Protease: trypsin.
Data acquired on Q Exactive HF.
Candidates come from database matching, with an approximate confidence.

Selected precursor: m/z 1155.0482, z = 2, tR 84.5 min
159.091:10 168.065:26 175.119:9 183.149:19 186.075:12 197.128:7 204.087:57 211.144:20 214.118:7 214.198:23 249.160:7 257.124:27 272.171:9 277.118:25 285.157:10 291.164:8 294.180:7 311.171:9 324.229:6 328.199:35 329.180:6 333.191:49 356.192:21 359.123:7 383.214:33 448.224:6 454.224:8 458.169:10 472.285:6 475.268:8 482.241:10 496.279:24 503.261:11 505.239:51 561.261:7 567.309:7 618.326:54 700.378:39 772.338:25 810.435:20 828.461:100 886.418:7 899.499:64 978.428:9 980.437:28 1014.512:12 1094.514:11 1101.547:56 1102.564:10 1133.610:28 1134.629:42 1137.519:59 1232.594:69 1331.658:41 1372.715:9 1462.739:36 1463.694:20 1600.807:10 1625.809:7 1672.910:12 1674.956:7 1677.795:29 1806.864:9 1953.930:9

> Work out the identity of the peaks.
333.19 → y2
448.22 → y3
505.24 → y4
618.33 → y5
828.46 → y7
899.50 → y8
1014.51 → y9
1101.55 → y10
1232.59 → y11
1331.66 → y12
1677.80 → y15
1806.86 → y16
1953.93 → y17
257.12 → b4
356.19 → b5
503.26 → b6
978.43 → b10
328.20 → a5
475.27 → a6
183.15 → internal-PI-CO
211.14 → internal-PI
214.12 → internal-GGV
277.12 → internal-FE
285.16 → internal-AGGV
324.23 → internal-PIL
496.28 → internal-PILGD
159.09 → Imm-W

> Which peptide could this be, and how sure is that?
AAGGVFESQMVMSDAPILGDWK
Match confidence: near certain
Not ruled out: none

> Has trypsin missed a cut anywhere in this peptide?
Zero.

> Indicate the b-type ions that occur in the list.
b4, b5, b6 and b10.